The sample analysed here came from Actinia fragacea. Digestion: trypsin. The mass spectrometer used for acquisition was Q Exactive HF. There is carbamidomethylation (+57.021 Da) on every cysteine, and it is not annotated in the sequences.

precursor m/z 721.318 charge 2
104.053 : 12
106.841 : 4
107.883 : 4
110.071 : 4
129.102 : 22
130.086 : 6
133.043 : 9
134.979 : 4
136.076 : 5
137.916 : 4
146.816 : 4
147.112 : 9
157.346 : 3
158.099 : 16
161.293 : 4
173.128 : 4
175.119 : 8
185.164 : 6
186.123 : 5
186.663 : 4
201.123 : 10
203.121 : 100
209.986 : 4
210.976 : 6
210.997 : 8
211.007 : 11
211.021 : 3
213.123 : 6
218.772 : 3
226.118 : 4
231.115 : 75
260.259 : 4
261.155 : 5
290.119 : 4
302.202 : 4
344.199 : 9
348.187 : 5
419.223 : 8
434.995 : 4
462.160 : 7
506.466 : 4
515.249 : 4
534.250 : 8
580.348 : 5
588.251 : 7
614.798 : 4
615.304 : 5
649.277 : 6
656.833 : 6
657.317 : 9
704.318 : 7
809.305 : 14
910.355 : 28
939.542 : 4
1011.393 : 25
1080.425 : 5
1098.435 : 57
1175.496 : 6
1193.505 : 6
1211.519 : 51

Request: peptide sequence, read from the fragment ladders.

Neutral precursor mass: 1440.621 Da, from m/z 721.318 at charge 2+.

Take water plus a proton (19.018) as the start and read the y series from the C-terminus:
y1 147.112: +128.094 = K
y2 261.155: +114.043 = N
y3 348.187: +87.032 = S
y4 419.223: +71.036 = A
y5 534.250: +115.027 = D
y6 649.277: +115.027 = D
y7 809.305: +160.028 = C(+57.02)
y8 910.355: +101.050 = T
y9 1011.393: +101.038 = T
y10 1098.435: +87.042 = S
y11 1211.519: +113.084 = L/I
Delta (MH+ - last y): 230.11 = a mass that would fit E + T, or M + V

Reading the b ions from the N-terminus, with a proton (1.007) as the start:
b2 231.115: +230.108 = a mass that would fit E + T, or M + V
b3 344.199: +113.084 = L/I

The steps fix {230.108}LSTTCDDASNK, where a mass stands for residues that they leave open. I and L are not distinguished.

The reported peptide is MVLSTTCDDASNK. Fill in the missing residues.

230.108: MV, 230.109 by calculation
Whole peptide: calculated 1440.622 Da, measured 1440.621.

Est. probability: 99%
Identified fragments: 104.05 = immonium M; 129.10 = y1-H2O; 130.09 = y1-NH3; 133.04 = immonium C(cam); 147.11 = y1; 173.13 = int(LS-CO); 201.12 = int(LS); 203.12 = a2; 231.12 = b2; 261.16 = y2; 344.20 = b3; 348.19 = y3; 419.22 = y4; 534.25 = y5; 649.28 = y6; 809.31 = y7; 910.36 = y8; 1011.39 = y9; 1080.43 = y10-H2O; 1098.44 = y10; 1193.51 = y11-H2O; 1211.52 = y11